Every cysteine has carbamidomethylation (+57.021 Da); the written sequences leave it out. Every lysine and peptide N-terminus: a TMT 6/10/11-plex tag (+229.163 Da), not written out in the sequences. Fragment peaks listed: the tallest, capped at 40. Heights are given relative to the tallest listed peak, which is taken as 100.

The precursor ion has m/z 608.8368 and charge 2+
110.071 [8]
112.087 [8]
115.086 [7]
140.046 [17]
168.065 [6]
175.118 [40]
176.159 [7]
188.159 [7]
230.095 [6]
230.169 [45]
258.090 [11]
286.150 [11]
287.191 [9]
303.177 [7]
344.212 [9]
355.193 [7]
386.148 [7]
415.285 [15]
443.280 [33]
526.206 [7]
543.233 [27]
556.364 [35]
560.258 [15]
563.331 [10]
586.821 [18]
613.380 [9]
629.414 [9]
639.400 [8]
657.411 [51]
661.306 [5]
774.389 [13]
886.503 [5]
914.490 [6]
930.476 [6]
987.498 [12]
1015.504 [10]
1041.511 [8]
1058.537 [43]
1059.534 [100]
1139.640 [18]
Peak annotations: b5 657.411, whole tag 230.169, y1 175.118, b4 556.364, b3 443.280, y4-NH3 543.233, y4 560.258, a3 415.285, y6 774.389, internal PC 258.090, y2-NH3 286.150, a5 629.414, b2 344.212, b1 287.191, b5-H2O 639.400, immonium R-NH3 112.087, y2 303.177, internal PCQ 386.148, internal PC-CO 230.095, y8 930.476, b7 914.490, y5 661.306, a7 886.503
Proposed peptide: GGVLTPCQR
Reliability: 0.99
Chemical formula: C48[13C]4H90N15[15N]O15S
Theoretical neutral mass: 1215.6597 Da
Error: -0.5 ppm
Matched intensity: 56%
Bond coverage: 7 of 8
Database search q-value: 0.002
Protein: Thyroglobulin type-1 domain-containing protein (NEMVEDRAFT_v1g107566, A7S7C0)
Protein positions: 68-76
Organism: Nematostella vectensis
Observed mass: 1215.659 Da
Termini: one end was not made by the enzyme
Order not fixed by the main ion series: P6-C7

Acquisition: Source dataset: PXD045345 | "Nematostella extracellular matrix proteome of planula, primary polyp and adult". The origin of the sample is Nematostella vectensis. Sample conditions: material: decellularized mesoglea (extracellular matrix). Digested with trypsin. The instrument in this experiment was Q Exactive.